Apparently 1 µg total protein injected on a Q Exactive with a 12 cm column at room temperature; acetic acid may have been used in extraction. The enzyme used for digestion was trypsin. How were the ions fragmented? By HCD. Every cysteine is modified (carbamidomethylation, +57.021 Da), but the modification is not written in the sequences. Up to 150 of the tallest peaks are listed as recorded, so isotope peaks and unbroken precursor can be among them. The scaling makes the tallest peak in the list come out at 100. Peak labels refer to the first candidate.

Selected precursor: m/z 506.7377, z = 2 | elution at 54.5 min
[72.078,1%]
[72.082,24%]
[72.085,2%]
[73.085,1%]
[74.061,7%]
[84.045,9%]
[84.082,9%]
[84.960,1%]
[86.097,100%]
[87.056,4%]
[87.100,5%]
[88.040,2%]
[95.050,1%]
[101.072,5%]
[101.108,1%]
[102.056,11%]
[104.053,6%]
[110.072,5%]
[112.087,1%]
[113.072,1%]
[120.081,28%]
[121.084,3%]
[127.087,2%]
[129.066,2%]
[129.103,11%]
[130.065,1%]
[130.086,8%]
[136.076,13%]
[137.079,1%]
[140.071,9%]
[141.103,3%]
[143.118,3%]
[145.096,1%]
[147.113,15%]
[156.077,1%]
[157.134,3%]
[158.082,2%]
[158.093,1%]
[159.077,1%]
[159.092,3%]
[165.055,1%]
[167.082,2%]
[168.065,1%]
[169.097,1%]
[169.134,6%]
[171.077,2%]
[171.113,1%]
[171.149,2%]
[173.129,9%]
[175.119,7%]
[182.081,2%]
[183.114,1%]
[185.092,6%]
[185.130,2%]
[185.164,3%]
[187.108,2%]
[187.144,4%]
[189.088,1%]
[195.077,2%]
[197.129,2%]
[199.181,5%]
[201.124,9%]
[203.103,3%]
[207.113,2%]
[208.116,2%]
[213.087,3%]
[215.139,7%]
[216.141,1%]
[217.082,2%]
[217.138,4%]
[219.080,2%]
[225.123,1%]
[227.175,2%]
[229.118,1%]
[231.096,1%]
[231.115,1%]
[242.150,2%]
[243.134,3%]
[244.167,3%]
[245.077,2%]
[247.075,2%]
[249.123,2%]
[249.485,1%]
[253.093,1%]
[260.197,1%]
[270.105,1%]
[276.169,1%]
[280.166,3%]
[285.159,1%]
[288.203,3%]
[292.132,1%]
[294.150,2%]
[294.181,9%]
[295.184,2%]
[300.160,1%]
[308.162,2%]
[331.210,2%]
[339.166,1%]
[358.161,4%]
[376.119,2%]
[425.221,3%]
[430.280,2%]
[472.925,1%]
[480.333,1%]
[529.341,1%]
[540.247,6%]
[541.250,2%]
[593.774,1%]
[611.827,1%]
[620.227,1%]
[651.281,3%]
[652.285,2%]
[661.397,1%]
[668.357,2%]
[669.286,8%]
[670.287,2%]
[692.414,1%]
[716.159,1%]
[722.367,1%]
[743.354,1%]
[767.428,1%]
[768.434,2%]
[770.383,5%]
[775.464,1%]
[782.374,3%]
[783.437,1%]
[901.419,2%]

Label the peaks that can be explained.
147.113 (y1 +K) | 294.181 (y2 +F) | 425.221 (y3 +M) | 540.247 (y4 +D) | 669.286 (y5 +E) | 782.374 (y6 +L) | 231.096 (b2 +ET) | 129.103 (y1-H2O) | 130.086 (y1-NH3) | 276.169 (y2-H2O) | 651.281 (y5-H2O) | 213.087 (b2-H2O) | 102.056 (a1) | 203.103 (a2) | 187.144 (internal TL-CO) | 197.129 (internal TL-H2O) | 215.139 (internal TL) | 217.082 (internal ED-CO) | 219.080 (internal DM-CO) | 225.123 (internal LE-H2O) | 243.134 (internal LE) | 245.077 (internal ED) | 247.075 (internal DM) | 358.161 (internal LED) | 376.119 (internal EDM) | 74.061 (imm T) | 84.045 (imm E-H2O) | 84.082 (imm K-NH3) | 86.097 (imm L/I) | 88.040 (imm D) | 101.108 (imm K) | 104.053 (imm M) | 120.081 (imm F) | 87.100 (imm L/I M+1) | 121.084 (imm F M+1) | 216.141 (internal TL M+1) | 295.184 (y2 M+1) | 541.250 (y4 M+1) | 652.285 (y5-H2O M+1) | 670.287 (y5 M+1)

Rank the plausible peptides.
ETLEDMFK (high, 99%)

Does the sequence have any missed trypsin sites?
Zero missed sites.